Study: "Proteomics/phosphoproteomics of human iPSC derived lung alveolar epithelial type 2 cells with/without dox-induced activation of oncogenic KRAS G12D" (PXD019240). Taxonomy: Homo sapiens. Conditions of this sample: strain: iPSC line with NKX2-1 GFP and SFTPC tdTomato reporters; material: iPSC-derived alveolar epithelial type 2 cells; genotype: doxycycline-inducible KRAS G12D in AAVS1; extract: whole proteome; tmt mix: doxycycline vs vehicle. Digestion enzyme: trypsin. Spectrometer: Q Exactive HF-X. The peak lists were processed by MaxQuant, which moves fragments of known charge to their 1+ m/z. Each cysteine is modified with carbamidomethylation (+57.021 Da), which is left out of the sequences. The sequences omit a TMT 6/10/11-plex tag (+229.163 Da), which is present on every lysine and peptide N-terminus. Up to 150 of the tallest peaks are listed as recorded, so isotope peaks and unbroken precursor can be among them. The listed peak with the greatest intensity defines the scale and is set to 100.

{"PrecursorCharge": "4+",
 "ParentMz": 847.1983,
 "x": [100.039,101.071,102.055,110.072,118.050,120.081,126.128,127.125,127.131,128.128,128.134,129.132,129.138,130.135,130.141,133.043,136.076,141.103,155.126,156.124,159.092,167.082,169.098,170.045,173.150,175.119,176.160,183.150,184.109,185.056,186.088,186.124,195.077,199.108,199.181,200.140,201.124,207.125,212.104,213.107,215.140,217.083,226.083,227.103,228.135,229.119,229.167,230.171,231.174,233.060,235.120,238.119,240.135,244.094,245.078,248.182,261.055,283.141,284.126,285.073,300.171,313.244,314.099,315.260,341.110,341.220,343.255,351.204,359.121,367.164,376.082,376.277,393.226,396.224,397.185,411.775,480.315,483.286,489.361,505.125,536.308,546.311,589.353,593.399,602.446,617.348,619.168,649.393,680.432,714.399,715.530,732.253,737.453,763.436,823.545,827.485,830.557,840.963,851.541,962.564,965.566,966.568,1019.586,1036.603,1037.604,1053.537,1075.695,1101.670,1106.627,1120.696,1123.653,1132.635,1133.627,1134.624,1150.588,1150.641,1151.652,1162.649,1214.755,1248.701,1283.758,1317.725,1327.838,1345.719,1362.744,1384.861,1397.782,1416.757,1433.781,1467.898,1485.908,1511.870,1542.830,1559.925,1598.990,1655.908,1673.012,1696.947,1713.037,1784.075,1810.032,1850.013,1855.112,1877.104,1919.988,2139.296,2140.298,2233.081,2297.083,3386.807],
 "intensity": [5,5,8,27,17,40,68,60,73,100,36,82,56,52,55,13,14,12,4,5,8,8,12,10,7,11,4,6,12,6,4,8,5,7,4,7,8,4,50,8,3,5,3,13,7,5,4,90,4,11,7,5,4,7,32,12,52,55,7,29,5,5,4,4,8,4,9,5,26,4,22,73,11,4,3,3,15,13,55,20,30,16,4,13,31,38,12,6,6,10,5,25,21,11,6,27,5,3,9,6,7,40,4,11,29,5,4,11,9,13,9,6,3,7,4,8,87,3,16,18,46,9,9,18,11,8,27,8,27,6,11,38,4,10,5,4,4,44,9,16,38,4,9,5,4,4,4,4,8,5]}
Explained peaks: Q immonium 101.07, E immonium 102.06, H immonium 110.07, F immonium 120.08, reporter 126.13, reporter 127.13, reporter 127.13, reporter 128.13, reporter 128.13, reporter 129.13, reporter 129.14, reporter 130.14, reporter 130.14, cleaved tag 230.17, cleaved tag isotope 231.17, y1 376.28, y6-H2O++ 480.32, y2 489.36, b3 546.31, a4 589.35, y3 602.45, b4 617.35, b5 714.40, y4 715.53, b6 827.49, y5 830.56
Candidates, best first:
- STQAPLPEISNAHSQQM(ox)DDLFDILIK 90%
Modified residues: oxidation on M17; Elemental formula: C143[13C]8H243N35[15N]2O48S; Calculated mass: 3384.7641 Da; Matched intensity: 41%; Protein's organism: Homo sapiens; Precursor neutral mass: 3384.764 Da